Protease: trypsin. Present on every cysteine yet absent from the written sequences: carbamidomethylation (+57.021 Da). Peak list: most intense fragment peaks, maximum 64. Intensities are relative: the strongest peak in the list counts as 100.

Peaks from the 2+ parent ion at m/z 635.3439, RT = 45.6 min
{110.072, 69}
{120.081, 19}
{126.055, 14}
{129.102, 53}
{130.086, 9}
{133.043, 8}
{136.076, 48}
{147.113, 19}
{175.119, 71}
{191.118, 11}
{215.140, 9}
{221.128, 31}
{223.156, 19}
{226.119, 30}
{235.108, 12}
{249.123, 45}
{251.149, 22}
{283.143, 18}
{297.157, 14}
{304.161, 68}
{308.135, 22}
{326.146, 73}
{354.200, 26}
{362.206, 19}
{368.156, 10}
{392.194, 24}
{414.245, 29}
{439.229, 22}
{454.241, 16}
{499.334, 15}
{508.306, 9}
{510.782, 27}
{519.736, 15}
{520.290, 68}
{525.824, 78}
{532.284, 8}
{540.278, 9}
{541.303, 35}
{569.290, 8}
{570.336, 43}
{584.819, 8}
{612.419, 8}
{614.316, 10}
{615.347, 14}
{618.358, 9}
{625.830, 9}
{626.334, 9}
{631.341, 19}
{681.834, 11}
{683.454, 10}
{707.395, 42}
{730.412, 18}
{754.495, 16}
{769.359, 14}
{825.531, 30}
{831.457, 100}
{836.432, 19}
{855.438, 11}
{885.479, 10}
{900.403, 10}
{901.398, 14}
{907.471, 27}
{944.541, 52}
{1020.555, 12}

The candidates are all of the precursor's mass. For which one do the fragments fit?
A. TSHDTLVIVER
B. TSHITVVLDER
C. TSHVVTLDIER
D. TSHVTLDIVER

B; TSHITVVLDER.

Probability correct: 99%
Assigned peaks: 831.457 = y7, 326.146 = b3, 175.119 = y1, 110.072 = immonium H, 304.161 = y2, 944.541 = y8, 541.303 = y9²⁺, 308.135 = b3-H2O, 439.229 = b4, 631.341 = y5, 730.412 = y6, 614.316 = y5-NH3, 626.334 = parent-H2O²⁺, 540.278 = b5, 584.819 = y10²⁺